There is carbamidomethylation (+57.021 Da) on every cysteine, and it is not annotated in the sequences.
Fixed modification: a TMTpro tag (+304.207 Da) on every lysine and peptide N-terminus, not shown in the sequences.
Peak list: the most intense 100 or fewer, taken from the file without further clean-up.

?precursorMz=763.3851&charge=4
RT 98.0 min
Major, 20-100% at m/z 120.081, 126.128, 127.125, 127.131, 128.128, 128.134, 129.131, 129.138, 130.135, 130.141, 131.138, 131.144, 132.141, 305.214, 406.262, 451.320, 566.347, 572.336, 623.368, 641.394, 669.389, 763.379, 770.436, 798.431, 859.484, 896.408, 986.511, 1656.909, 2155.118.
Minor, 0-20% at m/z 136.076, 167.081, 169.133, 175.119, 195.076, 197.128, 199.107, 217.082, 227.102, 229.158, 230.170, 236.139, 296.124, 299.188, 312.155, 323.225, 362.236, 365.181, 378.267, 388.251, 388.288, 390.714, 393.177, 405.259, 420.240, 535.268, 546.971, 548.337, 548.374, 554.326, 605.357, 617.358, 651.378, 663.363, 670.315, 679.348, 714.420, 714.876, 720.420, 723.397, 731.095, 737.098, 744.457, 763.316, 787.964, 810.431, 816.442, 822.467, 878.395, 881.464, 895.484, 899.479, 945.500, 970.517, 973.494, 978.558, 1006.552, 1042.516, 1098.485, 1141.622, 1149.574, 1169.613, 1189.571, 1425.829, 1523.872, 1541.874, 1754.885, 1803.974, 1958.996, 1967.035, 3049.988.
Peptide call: TPS(+79.97)PEPVDKDFYSEFGDK
Estimated confidence: 99%
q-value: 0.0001
Protein match: Nischarin (Nisch, Q80TM9)
Location: 1371-1388
Precursor neutral mass: 3049.511 Da
Stretches of unproven order: P2-S3, P4-E5, P6-V7, D8-D10
Labelled peaks:
451.320,y1+
566.347,y2+
623.368,y3+
770.436,y4+
899.479,y5+
986.511,y6+
1149.574,y7+
1958.996,y11+
2155.118,y13+
406.262,b1+
670.315,b3+
896.408,b5+
1754.885,b10+
548.337,y2-H2O+
605.357,y3-H2O+
881.464,y5-H2O+
572.336,b3-H3PO4+
669.389,b4-H3PO4+
798.431,b5-H3PO4+
878.395,b5-H2O+
895.484,b6-H3PO4+
1541.874,b9-H3PO4+
1656.909,b10-H3PO4+
1803.974,b11-H3PO4+
1967.035,b12-H3PO4+
378.267,a1+
169.133,internal-PV-CO
197.128,internal-PV
199.107,internal-PE-CO
217.082,internal-SE
227.102,internal-PE
312.155,internal-PVD
663.363,internal-DKD
744.457,internal-PVDK
810.431,internal-DKDF
859.484,internal-PVDKD
1006.552,internal-PVDKDF
120.081,Imm-F
136.076,Imm-Y
305.214,intact tag
126.128,reporter ion
127.125,reporter ion
127.131,reporter ion
128.128,reporter ion
128.134,reporter ion
129.131,reporter ion
129.138,reporter ion
130.135,reporter ion
130.141,reporter ion
131.138,reporter ion
131.144,reporter ion
132.141,reporter ion

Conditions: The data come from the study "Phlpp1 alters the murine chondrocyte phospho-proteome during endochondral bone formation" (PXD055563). The specimen is from Mus musculus. Sample details: material: chondrocytes; extract: phosphopeptide enriched (Fe-NTA); fraction: 05. The protease used was trypsin. Source instrument: Orbitrap Fusion Lumos.